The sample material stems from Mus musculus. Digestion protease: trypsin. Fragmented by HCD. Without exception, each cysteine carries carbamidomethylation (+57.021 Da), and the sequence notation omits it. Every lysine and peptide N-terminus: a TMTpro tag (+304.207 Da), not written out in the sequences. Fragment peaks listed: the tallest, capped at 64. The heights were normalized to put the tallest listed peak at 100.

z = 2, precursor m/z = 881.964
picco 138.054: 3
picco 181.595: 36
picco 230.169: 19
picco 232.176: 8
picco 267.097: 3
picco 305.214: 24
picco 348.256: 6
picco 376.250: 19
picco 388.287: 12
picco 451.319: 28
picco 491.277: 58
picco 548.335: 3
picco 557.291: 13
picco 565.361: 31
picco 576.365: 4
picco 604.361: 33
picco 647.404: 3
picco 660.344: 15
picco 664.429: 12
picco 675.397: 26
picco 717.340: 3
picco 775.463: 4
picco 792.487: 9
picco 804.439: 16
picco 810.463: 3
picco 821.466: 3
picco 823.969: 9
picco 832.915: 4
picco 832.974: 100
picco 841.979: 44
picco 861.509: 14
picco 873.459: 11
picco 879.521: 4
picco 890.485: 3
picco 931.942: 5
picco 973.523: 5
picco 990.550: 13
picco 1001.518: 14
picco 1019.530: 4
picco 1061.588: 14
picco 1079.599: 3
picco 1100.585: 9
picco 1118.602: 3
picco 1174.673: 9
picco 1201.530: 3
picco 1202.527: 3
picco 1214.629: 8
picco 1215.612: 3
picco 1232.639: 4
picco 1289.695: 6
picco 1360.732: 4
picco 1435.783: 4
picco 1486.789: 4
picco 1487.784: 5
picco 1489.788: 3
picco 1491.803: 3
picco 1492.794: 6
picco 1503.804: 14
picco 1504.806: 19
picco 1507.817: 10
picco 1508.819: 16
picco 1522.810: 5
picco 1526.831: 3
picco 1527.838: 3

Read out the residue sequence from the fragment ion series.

Converting the precursor at m/z 881.964 (2+) to neutral mass gives 1761.913 Da.

y series from the C-terminal end, starting value H2O + H+ (19.018):
y1 451.319: +432.301 = K(+304.21)
y2 565.361: +114.042 = N
y3 664.429: +99.068 = V
y4 792.487: +128.058 = Q
Beyond the last y ion, up to the whole peptide (MH+): 970.43 = an unresolved gap

b ions, from the N-terminus, starting at a proton (1.007):
b1 376.250: +375.243 = A with the terminal +304.21
b2 491.277: +115.027 = D
b3 604.361: +113.084 = L/I
b4 675.397: +71.036 = A
b5 804.439: +129.042 = E

Across the two ladders, b 804.439 to the complement of y 792.487: 167.00 = S(+79.97)

Matched peptide: ADIAES(+79.97)QVNK. Calculated mass: 1761.916 Da. The mass differences alone cannot distinguish L from I.

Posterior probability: 99%
Fragment annotation: 451.32: y_1 +K; 565.36: y_2 +N; 664.43: y_3 +V; 792.49: y_4 +Q; 376.25: b_1 +A; 491.28: b_2 +D; 604.36: b_3 +I; 675.40: b_4 +A; 804.44: b_5 +E; 548.34: y_2-17; 647.40: y_3-17; 775.46: y_4-17; 861.51: y_5-98; 990.55: y_6-98; 1061.59: y_7-98; 1174.67: y_8-98; 1289.70: y_9-98; 1001.52: b_7-98; 1100.59: b_8-98; 1214.63: b_9-98; 348.26: a_1; 576.37: a_3; 832.97: prec-98^2; 305.21: whole tag